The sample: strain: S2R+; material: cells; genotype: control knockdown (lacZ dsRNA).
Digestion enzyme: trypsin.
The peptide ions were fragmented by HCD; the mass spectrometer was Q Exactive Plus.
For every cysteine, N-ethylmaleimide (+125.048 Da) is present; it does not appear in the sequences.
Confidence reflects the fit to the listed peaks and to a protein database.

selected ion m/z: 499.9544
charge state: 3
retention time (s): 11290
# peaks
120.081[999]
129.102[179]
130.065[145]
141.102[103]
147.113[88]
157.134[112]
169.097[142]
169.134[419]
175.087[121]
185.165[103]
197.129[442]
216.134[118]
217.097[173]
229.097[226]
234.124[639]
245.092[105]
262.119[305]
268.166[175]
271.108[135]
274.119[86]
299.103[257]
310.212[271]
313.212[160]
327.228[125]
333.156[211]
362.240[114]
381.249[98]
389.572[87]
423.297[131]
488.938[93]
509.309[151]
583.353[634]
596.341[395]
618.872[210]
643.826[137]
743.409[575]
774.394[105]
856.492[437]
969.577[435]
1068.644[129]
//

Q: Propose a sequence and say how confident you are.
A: NFAPVIIFSFSKK, probability 0.99

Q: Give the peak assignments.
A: y1 147.11 | y3 362.24 | y4 509.31 | y5 596.34 | y6 743.41 | y7 856.49 | y8 969.58 | y9 1068.64 | y10²⁺ 583.35 | y11²⁺ 618.87 | b2 262.12 | b3 333.16 | y1-H2O 129.10 | b2-NH3 245.09 | a2 234.12 | internal AP-CO 141.10 | internal AP 169.10 | internal PV-CO 169.13 | internal PV 197.13 | internal SK 216.13 | internal APV 268.17 | internal PVI 310.21 | internal APVI 381.25 | internal PVII 423.30 | immonium F 120.08